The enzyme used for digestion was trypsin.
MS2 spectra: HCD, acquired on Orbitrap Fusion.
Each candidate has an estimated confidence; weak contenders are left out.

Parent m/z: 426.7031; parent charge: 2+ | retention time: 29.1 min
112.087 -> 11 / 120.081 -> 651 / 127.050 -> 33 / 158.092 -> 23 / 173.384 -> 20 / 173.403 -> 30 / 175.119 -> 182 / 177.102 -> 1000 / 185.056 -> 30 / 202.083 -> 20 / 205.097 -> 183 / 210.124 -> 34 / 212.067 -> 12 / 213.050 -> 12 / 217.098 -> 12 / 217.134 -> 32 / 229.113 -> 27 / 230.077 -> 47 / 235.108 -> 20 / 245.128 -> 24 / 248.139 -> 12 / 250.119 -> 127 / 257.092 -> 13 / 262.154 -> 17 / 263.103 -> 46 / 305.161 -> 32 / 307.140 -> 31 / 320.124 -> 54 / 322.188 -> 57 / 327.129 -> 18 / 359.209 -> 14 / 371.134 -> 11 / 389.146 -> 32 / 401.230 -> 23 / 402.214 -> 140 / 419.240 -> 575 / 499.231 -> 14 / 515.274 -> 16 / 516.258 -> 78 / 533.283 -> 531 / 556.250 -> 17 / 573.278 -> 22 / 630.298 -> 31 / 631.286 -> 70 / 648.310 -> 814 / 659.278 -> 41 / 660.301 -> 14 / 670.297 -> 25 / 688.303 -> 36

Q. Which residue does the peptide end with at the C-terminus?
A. Arginine, i.e. R.

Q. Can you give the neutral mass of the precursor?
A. (m/z − 1.00728) × 2 = 851.392 Da.

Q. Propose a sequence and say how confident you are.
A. GFDNPFR
Reliability: very high, 99%

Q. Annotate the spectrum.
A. 177.10 is a2+; 648.31 is y5+; 120.08 is immonium F; 419.24 is y3+; 533.28 is y4+; 205.10 is b2+; 175.12 is y1+; 402.21 is y3-NH3+; 516.26 is y4-NH3+; 631.29 is y5-NH3+; 322.19 is y2+; 320.12 is b3+; 230.08 is internal DN; 263.10 is internal FD; 305.16 is y2-NH3+; 217.13 is internal PF-CO; 630.30 is y5-H2O+; 245.13 is internal PF; 401.23 is y3-H2O+; 158.09 is y1-NH3+; 202.08 is internal DN-CO; 235.11 is internal FD-CO; 327.13 is internal DNP; 515.27 is y4-H2O+; 112.09 is immonium R-NH3